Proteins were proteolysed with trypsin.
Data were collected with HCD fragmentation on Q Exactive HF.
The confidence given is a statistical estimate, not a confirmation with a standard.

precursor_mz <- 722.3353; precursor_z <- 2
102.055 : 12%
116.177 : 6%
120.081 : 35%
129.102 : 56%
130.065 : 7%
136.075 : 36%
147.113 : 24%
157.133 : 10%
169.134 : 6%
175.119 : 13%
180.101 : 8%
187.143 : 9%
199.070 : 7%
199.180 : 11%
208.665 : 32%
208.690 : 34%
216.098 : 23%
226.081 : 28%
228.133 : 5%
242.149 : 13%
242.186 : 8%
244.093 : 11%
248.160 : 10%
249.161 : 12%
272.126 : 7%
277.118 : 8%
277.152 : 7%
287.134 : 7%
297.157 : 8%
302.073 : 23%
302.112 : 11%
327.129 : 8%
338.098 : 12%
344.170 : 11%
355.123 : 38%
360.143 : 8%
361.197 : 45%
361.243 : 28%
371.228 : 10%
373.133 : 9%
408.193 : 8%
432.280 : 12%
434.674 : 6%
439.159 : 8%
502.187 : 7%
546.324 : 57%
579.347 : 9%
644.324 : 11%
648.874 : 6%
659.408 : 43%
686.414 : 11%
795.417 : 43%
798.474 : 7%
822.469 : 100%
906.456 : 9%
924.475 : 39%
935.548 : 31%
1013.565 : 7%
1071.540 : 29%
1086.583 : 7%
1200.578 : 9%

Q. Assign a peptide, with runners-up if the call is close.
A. ENEFESEFALTK
Confidence: 99%

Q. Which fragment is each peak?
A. 129.10 y1-H2O; 795.42 y7; 924.48 y8; 355.12 b3-H2O; 120.08 immonium F; 1071.54 y9; 226.08 b2-H2O; 361.24 y3; 147.11 y1; 216.10 a2; 102.06 a1; 432.28 y4; 244.09 b2; 248.16 y2; 373.13 b3; 1200.58 y10; 579.35 y5; 906.46 y8-H2O; 502.19 b4-H2O
Looks chimeric with: LKELNSLNTNTIYIGQTLK [z=3] - 242.19 b2; 371.23 b3; 546.32 y5; 659.41 y6; 798.47 b7; 822.47 y7; 1013.57 b9